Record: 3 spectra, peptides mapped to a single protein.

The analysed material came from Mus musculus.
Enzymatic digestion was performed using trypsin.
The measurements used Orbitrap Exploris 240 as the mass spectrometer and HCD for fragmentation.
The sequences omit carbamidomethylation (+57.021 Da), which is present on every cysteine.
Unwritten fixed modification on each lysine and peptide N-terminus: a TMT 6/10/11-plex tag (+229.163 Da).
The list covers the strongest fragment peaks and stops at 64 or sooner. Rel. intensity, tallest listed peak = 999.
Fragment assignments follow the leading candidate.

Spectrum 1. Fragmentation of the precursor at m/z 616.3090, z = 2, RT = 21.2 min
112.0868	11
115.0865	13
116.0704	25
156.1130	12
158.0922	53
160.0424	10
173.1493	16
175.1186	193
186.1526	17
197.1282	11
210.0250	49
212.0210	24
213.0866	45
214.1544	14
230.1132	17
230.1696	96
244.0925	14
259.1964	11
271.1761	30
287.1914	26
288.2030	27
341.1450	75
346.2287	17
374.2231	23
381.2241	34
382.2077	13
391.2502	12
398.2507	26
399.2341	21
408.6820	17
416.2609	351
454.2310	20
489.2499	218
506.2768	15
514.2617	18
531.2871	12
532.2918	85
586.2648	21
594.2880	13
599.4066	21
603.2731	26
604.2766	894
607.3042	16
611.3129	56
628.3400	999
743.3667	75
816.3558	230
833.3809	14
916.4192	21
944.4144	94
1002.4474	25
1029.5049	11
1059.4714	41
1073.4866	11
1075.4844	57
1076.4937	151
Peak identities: R-NH3 immonium at 112.09 | y1-NH3 at 158.09 | y1 at 175.12 | int DP at 213.09 | tag ion at 230.17 | int DQ at 244.09 | a1 at 259.20 | y2-NH3 at 271.18 | b1 at 287.19 | y2 at 288.20 | int PDQ at 341.15 | a2 at 346.23 | b2 at 374.22 | y3-H2O at 398.25 | y3-NH3 at 399.23 | y3 at 416.26 | int PDQI at 454.23 | b3 at 489.25 | y4-NH3 at 514.26 | y4 at 531.29 | b4-H2O at 586.26 | b4 at 604.28 | prec-H2O++ at 607.30 | y5-NH3 at 611.31 | y5 at 628.34 | y6 at 743.37 | b6 at 816.36 | a7 at 916.42 | b7 at 944.41
Putative peptide: GSDDPDQIR (99%)

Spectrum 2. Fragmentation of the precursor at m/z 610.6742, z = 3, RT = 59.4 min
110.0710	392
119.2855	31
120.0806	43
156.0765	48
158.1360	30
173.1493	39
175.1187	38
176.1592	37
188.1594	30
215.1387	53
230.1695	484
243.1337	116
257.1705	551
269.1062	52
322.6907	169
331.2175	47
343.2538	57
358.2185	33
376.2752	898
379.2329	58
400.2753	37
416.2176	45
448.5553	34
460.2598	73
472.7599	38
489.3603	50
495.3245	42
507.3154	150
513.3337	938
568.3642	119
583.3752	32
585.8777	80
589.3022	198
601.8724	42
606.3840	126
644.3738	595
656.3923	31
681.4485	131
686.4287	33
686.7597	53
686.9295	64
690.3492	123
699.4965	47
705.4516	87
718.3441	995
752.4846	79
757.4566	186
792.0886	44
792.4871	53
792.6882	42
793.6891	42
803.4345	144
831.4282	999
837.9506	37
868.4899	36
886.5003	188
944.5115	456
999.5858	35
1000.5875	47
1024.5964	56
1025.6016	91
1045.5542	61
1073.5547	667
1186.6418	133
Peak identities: H immonium at 110.07 | int EL-CO at 215.14 | tag ion at 230.17 | int EL at 243.13 | y2++ at 257.17 | int MH at 269.11 | y3++ at 322.69 | b1 at 331.22 | y1 at 376.28 | y4++ at 379.23 | b2 at 460.26 | y2-H2O at 495.32 | y2 at 513.33 | b3 at 589.30 | y3 at 644.37 | a4 at 690.35 | b4 at 718.34 | y4 at 757.46 | a5 at 803.43 | b5 at 831.43 | y5-H2O at 868.49 | y5 at 886.50 | b6 at 944.51 | y6 at 999.59 | a7 at 1045.55 | b7 at 1073.55 | b8 at 1186.64
Putative peptide: TEEELLEIMHK (99%)
Further peaks fit a co-eluting peptide: LGPALATGNVVVMK (3+), giving b2 at 400.28 | y2 at 507.32 | b4 at 568.36 | y3 at 606.38 | b5 at 681.45 | y4 at 705.45 | b6 at 752.48 | b9 at 1024.60

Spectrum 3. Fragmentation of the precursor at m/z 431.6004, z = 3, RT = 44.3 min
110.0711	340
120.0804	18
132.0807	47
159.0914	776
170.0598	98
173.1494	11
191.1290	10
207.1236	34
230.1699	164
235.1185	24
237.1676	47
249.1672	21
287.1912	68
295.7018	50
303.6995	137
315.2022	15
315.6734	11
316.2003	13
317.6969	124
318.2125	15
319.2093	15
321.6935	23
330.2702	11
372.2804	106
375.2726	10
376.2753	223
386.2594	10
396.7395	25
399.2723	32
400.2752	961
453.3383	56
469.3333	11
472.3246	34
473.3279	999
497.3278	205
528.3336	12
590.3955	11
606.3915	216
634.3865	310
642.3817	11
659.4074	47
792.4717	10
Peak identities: H immonium at 110.07 | W immonium at 159.09 | int PH-CO at 207.12 | tag ion at 230.17 | int PH at 235.12 | y2++ at 237.17 | b1 at 287.19 | b4++ at 317.70 | y3-NH3++ at 321.69 | a2 at 372.28 | y1 at 376.28 | b2 at 400.28 | a3 at 469.33 | y2 at 473.33 | b3 at 497.33 | a4 at 606.39 | b4 at 634.39 | y3-NH3 at 642.38 | y3 at 659.41
Putative peptide: GLPHWPK (99%)

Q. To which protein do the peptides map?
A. Carboxylesterase 1F (Ces1f, Q91WU0).

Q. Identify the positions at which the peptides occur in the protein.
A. TEEELLEIMHK (289-299), GSDDPDQIR (404-412), GLPHWPK (511-517).

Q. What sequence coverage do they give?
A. 27 of 561 residues, which is 5%.